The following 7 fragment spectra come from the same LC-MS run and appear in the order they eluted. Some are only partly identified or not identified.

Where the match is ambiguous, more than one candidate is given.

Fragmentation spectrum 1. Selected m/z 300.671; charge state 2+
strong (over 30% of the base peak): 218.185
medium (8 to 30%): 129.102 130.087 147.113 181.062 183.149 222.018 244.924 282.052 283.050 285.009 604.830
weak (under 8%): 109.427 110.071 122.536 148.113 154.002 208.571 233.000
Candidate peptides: no confident match

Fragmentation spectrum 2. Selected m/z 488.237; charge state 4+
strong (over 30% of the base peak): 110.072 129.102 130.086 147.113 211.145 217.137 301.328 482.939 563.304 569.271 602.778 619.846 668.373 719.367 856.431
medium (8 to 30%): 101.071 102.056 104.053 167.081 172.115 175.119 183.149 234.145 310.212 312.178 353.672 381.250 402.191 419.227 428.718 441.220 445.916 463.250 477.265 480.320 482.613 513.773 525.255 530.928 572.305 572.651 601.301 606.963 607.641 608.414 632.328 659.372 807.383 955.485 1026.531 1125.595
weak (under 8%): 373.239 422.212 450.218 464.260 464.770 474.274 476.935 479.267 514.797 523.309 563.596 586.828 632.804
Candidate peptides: {"MIDERQQELTHQEHR": "high"}
Organism: Mus musculus
Interpreted peaks: y1 at 175.119, y2 at 312.178, y3 at 441.220, y5++ at 353.672, y6 at 807.383, y8++ at 525.255, y12+++ at 530.928, y14+++ at 606.963, a2 at 217.137, Q immonium at 101.071, E immonium at 102.056, M immonium at 104.053, H immonium at 110.072
Likely co-fragmented peptide: KPLVAVHSNVSGQK (3+, m/z 488.62): y1 at 147.113, y4 at 419.227, b6 at 608.414, y7 at 719.367, y8 at 856.431, y10 at 1026.531, y11 at 1125.595

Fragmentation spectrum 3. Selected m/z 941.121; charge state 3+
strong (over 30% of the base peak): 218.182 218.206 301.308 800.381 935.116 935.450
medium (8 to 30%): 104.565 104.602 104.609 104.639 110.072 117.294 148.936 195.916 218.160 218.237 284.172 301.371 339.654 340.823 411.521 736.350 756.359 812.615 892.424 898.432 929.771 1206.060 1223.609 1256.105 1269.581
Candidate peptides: unidentified

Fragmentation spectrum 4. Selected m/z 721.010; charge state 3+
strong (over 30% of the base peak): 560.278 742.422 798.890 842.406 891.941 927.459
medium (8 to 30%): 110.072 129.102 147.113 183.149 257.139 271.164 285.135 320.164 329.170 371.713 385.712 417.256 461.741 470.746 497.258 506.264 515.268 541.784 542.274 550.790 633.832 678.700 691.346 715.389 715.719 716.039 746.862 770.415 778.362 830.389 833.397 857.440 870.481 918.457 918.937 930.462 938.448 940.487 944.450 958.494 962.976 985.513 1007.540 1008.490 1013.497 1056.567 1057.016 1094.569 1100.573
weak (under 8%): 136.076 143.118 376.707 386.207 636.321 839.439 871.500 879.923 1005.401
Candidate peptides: not identified

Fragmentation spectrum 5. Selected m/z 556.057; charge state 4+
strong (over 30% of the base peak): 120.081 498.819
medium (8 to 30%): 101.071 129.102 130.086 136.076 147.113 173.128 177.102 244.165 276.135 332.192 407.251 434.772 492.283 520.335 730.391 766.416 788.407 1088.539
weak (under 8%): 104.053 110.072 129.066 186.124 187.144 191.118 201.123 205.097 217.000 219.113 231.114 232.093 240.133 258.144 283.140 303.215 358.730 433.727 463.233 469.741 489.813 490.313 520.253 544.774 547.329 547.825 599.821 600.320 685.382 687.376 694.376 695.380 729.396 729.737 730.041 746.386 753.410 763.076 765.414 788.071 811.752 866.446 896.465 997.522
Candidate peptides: {"LRHIITVDGKPPTWSEFPK": "moderate"}
Interpreted peaks: y1 at 147.113, y2 at 244.165, y9 at 1088.539, y9++ at 544.774, b3 at 407.251, b4 at 520.335, y1-H2O at 129.102, y1-NH3 at 130.086, y10-H2O++ at 599.821, b6-H2O++ at 358.730, H immonium at 110.072, F immonium at 120.081, y10-H2O++ isotope at 600.320

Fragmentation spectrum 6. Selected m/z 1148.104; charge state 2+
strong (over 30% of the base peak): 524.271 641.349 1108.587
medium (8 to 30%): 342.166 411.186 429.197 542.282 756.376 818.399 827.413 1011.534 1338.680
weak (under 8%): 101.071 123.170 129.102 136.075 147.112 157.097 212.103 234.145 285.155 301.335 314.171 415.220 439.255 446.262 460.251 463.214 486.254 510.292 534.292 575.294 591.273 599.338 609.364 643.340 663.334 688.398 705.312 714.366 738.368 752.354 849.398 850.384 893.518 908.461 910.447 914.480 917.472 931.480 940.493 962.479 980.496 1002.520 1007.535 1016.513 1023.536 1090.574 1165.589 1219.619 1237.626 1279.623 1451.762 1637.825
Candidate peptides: not identified

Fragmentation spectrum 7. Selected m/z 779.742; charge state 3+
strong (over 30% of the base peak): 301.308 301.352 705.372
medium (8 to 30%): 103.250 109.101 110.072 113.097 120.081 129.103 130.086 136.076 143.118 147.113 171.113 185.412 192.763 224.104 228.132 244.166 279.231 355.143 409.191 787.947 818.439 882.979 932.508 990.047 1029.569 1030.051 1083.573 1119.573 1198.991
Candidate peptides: no peptide assigned

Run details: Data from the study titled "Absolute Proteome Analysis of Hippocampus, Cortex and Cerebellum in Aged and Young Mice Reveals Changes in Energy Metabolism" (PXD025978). Species: Mus musculus. The sample: strain: C57BL/10J; extract: SDS lysate, MED FASP LysC and trypsin digest. Digestion was done with trypsin. The measurements used Q Exactive HF as the mass spectrometer and HCD for fragmentation.